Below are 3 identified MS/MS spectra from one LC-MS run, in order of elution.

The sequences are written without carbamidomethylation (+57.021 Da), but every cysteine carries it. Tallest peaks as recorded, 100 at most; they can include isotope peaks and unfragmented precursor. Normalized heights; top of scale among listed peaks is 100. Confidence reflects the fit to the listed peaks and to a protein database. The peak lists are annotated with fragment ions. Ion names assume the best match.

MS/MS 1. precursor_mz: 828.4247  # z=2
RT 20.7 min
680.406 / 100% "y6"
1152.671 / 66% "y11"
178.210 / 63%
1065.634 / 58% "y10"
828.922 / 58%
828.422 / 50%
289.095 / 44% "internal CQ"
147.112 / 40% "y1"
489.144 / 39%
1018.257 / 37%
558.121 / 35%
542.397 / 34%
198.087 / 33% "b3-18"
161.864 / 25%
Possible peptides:
1. GSACQSGSIKPSHVLK, probability 90%
Formula: C69H118N22O23S | Matched intensity: 50% | Backbone bonds with an ion: 4 of 15 | Measured neutral mass: 1654.835 Da

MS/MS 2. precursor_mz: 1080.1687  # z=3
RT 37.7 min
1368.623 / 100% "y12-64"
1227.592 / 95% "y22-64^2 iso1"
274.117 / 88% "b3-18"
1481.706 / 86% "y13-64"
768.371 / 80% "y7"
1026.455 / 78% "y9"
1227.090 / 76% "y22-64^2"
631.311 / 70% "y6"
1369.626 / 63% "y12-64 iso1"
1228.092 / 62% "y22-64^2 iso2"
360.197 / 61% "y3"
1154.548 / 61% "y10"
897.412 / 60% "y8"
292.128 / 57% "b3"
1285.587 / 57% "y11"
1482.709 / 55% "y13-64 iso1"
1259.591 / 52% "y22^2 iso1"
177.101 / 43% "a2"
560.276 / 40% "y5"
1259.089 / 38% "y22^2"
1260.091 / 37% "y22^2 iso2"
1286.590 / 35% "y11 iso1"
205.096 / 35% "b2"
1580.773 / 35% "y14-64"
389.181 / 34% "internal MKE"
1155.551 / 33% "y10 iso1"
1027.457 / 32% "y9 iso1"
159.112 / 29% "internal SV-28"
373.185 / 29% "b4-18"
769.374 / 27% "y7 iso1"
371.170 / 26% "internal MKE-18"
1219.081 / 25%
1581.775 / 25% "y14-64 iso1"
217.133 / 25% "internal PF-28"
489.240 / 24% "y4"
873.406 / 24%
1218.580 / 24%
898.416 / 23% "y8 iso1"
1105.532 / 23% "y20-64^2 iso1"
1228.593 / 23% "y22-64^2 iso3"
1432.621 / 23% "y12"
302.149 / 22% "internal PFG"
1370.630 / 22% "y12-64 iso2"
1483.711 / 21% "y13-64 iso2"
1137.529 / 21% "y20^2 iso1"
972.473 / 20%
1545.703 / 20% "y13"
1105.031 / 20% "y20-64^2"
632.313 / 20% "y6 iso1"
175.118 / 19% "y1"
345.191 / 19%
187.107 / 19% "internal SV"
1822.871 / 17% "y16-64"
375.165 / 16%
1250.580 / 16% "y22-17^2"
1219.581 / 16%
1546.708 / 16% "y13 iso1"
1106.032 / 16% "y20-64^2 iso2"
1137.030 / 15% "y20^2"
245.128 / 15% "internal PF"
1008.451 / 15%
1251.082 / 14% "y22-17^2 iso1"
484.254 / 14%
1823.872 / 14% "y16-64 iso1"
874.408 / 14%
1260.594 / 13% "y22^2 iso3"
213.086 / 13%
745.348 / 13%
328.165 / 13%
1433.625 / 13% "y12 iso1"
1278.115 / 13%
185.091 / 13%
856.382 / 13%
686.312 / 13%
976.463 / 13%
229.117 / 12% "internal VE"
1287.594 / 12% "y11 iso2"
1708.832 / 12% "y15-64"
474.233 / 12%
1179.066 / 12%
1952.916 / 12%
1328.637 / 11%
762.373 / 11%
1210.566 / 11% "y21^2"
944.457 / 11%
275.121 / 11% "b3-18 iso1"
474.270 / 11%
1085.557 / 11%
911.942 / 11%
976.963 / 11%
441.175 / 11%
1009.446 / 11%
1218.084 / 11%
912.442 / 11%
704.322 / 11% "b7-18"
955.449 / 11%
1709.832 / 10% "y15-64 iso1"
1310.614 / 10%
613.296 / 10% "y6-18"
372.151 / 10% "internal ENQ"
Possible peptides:
1. GFSVETTPFGSIENQVIM[+15.9949]MKEEHAAEGQR, probability 95%
Formula: C138H216N38O48S2 | Matched intensity: 83% | Backbone bonds with an ion: 17 of 28 | Measured neutral mass: 3237.484 Da

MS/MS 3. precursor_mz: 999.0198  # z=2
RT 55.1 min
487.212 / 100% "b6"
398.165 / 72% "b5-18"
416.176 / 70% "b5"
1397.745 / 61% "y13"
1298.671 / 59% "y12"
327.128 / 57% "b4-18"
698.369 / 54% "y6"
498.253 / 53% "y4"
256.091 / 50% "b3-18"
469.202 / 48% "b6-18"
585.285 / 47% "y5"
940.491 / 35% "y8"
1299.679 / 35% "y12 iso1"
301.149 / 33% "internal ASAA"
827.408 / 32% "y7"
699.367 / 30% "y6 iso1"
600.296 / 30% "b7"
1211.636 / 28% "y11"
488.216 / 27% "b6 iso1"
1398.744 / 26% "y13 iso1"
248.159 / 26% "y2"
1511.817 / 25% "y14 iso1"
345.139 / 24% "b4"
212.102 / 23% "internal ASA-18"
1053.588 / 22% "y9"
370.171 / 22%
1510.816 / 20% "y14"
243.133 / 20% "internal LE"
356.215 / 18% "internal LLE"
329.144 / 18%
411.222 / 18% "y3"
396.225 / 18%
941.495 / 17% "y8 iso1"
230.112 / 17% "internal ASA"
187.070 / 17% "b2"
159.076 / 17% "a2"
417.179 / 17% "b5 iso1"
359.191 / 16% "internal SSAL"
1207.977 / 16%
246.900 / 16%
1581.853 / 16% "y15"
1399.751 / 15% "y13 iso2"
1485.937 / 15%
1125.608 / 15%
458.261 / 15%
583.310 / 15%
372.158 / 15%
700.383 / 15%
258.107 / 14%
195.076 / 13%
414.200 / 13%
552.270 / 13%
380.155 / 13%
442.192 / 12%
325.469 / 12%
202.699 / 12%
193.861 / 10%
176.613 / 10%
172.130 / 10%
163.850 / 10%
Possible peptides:
1. DASAAAIVSSALLELSSYTK, probability 99%
Formula: C87H145N21O32 | Matched intensity: 80% | Backbone bonds with an ion: 15 of 19 | Measured neutral mass: 1996.025 Da

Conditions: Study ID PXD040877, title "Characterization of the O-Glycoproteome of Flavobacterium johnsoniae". Species: Flavobacterium johnsoniae UW101. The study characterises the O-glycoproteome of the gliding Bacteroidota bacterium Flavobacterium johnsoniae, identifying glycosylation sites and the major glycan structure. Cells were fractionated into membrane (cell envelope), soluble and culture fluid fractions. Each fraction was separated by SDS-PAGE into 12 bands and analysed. Peptides were generated by digestion with trypsin. Note that the instrument was Orbitrap Fusion Lumos.